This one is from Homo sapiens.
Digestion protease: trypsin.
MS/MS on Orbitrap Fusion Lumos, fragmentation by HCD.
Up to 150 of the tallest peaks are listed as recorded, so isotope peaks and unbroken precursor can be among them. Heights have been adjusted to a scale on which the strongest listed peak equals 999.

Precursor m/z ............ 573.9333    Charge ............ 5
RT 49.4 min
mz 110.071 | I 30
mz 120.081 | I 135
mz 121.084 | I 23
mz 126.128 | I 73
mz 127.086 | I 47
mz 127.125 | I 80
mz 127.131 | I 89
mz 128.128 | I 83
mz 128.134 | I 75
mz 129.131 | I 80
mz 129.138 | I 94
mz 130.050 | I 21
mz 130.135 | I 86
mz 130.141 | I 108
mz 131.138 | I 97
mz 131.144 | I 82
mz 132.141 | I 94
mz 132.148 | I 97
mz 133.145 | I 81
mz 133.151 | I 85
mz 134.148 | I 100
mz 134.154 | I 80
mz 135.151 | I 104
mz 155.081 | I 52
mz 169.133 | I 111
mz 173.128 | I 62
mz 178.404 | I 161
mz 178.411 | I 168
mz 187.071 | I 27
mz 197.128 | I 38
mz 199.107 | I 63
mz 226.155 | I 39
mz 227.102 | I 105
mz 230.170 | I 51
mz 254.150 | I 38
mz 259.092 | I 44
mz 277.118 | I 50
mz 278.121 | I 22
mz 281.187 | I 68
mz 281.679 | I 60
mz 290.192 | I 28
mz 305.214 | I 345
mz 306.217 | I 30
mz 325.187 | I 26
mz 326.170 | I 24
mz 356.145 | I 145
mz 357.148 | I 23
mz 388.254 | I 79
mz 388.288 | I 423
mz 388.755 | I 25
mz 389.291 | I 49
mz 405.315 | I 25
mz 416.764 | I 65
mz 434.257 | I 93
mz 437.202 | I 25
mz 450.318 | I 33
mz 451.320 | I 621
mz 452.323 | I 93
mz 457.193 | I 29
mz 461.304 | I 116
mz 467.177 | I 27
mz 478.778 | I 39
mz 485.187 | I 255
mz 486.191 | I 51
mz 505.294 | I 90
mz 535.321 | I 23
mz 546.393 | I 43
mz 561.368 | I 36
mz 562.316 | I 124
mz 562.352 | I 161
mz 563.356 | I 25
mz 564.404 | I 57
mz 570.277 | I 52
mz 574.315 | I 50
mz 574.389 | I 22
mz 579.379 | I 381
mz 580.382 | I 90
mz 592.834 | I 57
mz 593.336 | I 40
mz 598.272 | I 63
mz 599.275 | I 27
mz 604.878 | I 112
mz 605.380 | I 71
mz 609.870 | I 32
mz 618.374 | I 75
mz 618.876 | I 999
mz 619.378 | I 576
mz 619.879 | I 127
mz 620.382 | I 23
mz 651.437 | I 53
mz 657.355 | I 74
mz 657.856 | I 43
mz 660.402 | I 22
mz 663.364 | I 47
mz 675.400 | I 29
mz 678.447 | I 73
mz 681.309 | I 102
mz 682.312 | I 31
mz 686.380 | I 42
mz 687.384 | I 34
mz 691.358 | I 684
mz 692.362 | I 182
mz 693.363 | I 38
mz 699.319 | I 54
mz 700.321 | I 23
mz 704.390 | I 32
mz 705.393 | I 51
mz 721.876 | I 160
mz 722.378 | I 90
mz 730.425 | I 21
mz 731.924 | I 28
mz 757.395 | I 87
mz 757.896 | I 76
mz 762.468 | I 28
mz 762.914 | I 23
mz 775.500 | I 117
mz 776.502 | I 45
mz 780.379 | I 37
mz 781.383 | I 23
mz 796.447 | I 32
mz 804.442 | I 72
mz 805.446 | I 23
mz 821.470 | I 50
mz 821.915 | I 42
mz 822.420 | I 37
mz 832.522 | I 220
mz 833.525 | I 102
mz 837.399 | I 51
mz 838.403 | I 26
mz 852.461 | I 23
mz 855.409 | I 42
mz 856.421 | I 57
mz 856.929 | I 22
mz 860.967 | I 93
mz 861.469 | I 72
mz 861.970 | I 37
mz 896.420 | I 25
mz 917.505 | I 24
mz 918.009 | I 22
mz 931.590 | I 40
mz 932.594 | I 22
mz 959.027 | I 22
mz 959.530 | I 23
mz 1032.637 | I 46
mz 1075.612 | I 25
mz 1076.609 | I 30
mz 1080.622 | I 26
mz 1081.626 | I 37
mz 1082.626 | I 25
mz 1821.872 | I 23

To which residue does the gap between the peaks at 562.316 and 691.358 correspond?
Here the gap is 129.042, a match for glutamate (E) with its residue mass of 129.043.

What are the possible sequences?
[TMTpro]-EAGELK[TMTpro]PEEEITVGPVQK[TMTpro]
Reliability: 99%

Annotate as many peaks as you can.
451.32 y1 | 579.38 y2 | 290.19 y2(2+) | 678.45 y3 | 775.50 y4 | 388.25 y4(2+) | 832.52 y5 | 416.76 y5(2+) | 931.59 y6 | 1032.64 y7 | 434.26 b1 | 505.29 b2 | 562.32 b3 | 691.36 b4 | 804.44 b5 | 618.88 b6(2+) | 731.92 b8(2+) | 796.45 b9(2+) | 860.97 b10(2+) | 917.51 b11(2+) | 561.37 y2-18 | 562.35 y2-17 | 281.68 y2-17(2+) | 609.87 b6-18(2+) | 852.46 b10-17(2+) | 959.03 b12-18(2+) | 663.36 a4 | 127.09 int GP-28 | 155.08 int GP | 169.13 int PV-28 | 187.07 int GE | 197.13 int PV | 199.11 int PE-28 | 227.10 int PE | 254.15 int VGP | 259.09 int EE | 325.19 int PVQ | 356.15 int PEE | 485.19 int PEEE | 546.39 int LK[TMTpro] | 598.27 int PEEEI | 699.32 int PEEEIT | 305.21 cleaved tag | 126.13 reporter | 127.13 reporter | 127.13 reporter | 128.13 reporter | 128.13 reporter | 129.13 reporter | 129.14 reporter | 130.14 reporter | 130.14 reporter | 131.14 reporter | 131.14 reporter | 132.14 reporter | 132.15 reporter | 133.15 reporter | 133.15 reporter | 134.15 reporter | 134.15 reporter | 135.15 reporter | 306.22 cleaved tag 13C | 357.15 int PEE 13C | 388.76 y4(2+) 13C | 452.32 y1 13C | 486.19 int PEEE 13C | 563.36 y2-17 13C | 580.38 y2 13C | 599.28 int PEEEI 13C | 619.38 b6(2+) 13C | 619.88 b6(2+) 13C2 | 620.38 b6(2+) 13C3 | 692.36 b4 13C | 693.36 b4 13C2 | 700.32 int PEEEIT 13C | 776.50 y4 13C | 805.45 b5 13C | 833.53 y5 13C | 861.47 b10(2+) 13C | 861.97 b10(2+) 13C2 | 918.01 b11(2+) 13C | 932.59 y6 13C | 959.53 b12-18(2+) 13C

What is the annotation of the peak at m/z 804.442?
mz=804.442; ion=b5; description=the first 5 residues (EAGEL), charge 1+